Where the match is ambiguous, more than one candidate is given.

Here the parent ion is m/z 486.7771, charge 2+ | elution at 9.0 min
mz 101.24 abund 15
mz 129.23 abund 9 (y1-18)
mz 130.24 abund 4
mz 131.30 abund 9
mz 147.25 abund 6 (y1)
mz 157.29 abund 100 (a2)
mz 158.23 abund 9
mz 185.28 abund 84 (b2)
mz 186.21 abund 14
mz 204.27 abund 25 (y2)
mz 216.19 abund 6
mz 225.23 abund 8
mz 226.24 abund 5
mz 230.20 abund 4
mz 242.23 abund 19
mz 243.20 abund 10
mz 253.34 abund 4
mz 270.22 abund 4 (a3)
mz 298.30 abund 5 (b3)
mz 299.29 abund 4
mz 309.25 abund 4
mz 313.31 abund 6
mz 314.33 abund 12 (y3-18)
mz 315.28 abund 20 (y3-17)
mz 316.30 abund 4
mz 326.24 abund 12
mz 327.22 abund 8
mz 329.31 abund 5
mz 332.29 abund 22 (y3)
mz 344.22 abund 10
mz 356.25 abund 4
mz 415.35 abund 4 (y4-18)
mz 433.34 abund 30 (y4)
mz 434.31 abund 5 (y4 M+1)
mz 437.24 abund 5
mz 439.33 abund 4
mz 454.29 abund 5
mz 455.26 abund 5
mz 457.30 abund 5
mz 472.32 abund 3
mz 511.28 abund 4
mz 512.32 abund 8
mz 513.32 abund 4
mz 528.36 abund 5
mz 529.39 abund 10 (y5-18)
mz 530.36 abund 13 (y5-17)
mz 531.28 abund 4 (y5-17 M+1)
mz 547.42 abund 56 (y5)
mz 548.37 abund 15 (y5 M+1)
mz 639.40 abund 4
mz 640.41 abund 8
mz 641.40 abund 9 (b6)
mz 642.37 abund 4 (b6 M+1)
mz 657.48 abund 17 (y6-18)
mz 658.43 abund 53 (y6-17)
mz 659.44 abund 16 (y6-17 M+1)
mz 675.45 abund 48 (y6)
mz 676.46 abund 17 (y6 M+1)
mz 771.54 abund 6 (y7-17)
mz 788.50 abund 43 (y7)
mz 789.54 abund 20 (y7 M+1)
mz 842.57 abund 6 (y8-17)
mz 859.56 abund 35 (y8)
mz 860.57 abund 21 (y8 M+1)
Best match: IAIQNTQGK, confident, 99%
PTMs: none
Monoisotopic mass: 971.5400 Da
Explained intensity: 76%
Protein: Hexamerin 110 (Hex110, A0A7M6UMR7)
Protein positions: 178-186
Precursor neutral mass: 971.540 Da
Specificity: one end was not made by the enzyme
Residues the ladder does not order: none

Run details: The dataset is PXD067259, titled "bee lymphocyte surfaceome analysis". Biological source: Apis mellifera. Experimental condition: material: hemocytes; extract: cell-surface tryptic shaving peptides. The digestion used trypsin. Which instrument and fragmentation? Orbitrap Exploris 240 and HCD. Low-resolution MS/MS; allow 0.5 m/z on fragment masses.